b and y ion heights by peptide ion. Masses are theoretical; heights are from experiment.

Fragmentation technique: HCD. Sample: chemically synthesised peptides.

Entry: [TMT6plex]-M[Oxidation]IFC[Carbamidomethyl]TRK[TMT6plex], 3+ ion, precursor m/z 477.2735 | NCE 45
[266.692, 13.00%](y2(2+))  [317.216, 18.99%](y3(2+))  [376.276, 100.00%](y1)  [377.206, 27.00%](b1)  [397.231, 6.00%](y4(2+))
[470.765, 15.00%](y5(2+))  [490.290, 14.00%](b2)  [527.307, 18.99%](y6(2+))  [637.358, 4.00%](b3)  [793.455, 5.00%](y4)
[940.524, 8.00%](y5)

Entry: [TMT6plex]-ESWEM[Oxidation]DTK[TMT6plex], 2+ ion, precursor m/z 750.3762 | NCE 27
[359.213, 35.01%](b1)  [376.276, 13.00%](y1)  [446.245, 15.00%](b2)  [477.323, 100.00%](y2)  [571.273, 2.00%](y7(2+))
[592.350, 7.00%](y3)  [632.324, 9.00%](b3)  [739.386, 11.00%](y4)  [761.367, 18.01%](b4)  [868.428, 6.00%](y5)
[908.402, 3.00%](b5)  [1023.429, 25.00%](b6)  [1054.508, 3.00%](y6)  [1124.477, 2.00%](b7)  [1141.540, 9.00%](y7)

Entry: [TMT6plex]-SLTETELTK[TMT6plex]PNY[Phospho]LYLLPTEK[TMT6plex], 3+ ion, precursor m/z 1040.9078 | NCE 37
[317.202, 17.00%](b1)  [376.276, 37.99%](y1)  [430.286, 15.00%](b2)  [505.318, 5.00%](y2)  [531.334, 8.00%](b3)
[606.366, 5.00%](y3)  [660.377, 12.00%](b4)  [703.419, 100.00%](y4)  [731.432, 24.00%](b9(2+))  [761.424, 8.00%](b5)
[816.503, 24.00%](y5)  [836.980, 7.00%](b11(2+))  [890.467, 18.01%](b6)  [929.587, 9.00%](y6)  [958.495, 13.00%](b12(2+))
[1003.551, 12.00%](b7)  [1092.650, 8.00%](y7)  [1104.599, 14.00%](b8)

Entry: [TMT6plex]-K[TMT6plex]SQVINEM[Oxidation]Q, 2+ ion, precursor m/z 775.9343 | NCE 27
[147.076, 10.00%](y1)  [294.112, 22.00%](y2)  [423.154, 5.00%](y3)  [451.297, 13.00%](b4(2+))  [507.839, 14.00%](b5(2+))
[537.197, 14.00%](y4)  [564.861, 15.00%](b6(2+))  [587.428, 11.00%](b1)  [629.382, 54.00%](b7(2+))  [650.281, 7.00%](y5)
[702.900, 100.00%](b8(2+))  [901.587, 16.00%](b4)  [1014.671, 21.00%](b5)  [1128.714, 9.00%](b6)  [1257.757, 12.00%](b7)

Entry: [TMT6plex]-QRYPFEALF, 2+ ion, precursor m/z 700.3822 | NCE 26
[166.086, 5.00%](y1)  [279.170, 6.00%](y2)  [514.330, 5.00%](b2)  [525.782, 25.00%](b6(2+))  [561.301, 41.99%](b7(2+))
[617.843, 100.00%](b8(2+))  [677.393, 7.00%](b3)  [723.371, 4.00%](y6)  [886.435, 4.00%](y7)  [1042.536, 4.00%](y8)
[1050.557, 8.00%](b6)  [1121.594, 16.00%](b7)

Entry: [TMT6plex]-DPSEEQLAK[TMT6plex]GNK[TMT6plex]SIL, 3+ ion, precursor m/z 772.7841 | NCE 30
[345.197, 100.00%](b1)  [529.282, 2.74%](b3)  [609.403, 9.59%](y7(2+))  [644.921, 8.22%](y8(2+))  [658.325, 10.96%](b4)
[689.476, 4.11%](y4)  [701.463, 8.22%](y9(2+))  [728.906, 13.70%](b9(2+))  [757.417, 4.11%](b10(2+))  [765.493, 12.33%](y10(2+))
[787.367, 8.22%](b5)  [814.438, 4.11%](b11(2+))  [830.014, 8.22%](y11(2+))  [860.540, 16.44%](y6)  [894.535, 2.74%](y12(2+))
[915.426, 8.22%](b6)  [986.578, 72.61%](y14(2+))  [1028.510, 5.48%](b7)  [1288.835, 4.11%](y8)

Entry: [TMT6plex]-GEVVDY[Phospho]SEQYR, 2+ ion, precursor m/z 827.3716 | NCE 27
[175.119, 50.00%](y1)  [287.192, 13.00%](b1)  [338.182, 27.00%](y2)  [416.234, 46.00%](b2)  [466.241, 38.99%](y3)
[515.303, 39.99%](b3)  [614.371, 27.00%](b4)  [682.315, 4.00%](y5)  [729.398, 100.00%](b5)  [925.345, 62.99%](y6)
[972.428, 8.00%](b6)  [1059.460, 4.00%](b7)  [1139.441, 17.00%](y8)  [1188.502, 17.00%](b8)  [1238.509, 13.00%](y9)
[1367.552, 3.00%](y10)

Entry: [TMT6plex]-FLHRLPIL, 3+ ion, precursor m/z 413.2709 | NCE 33
[132.102, 17.00%](y1)  [245.186, 1.00%](y2)  [314.194, 2.00%](b3(2+))  [342.239, 1.00%](y3)  [377.239, 17.00%](b1)
[392.245, 100.00%](b4(2+))  [448.787, 70.02%](b5(2+))  [490.323, 10.00%](b2)  [497.313, 24.00%](b6(2+))  [553.855, 18.01%](b7(2+))
[611.424, 3.00%](y5)  [627.382, 3.00%](b3)  [748.483, 1.00%](y6)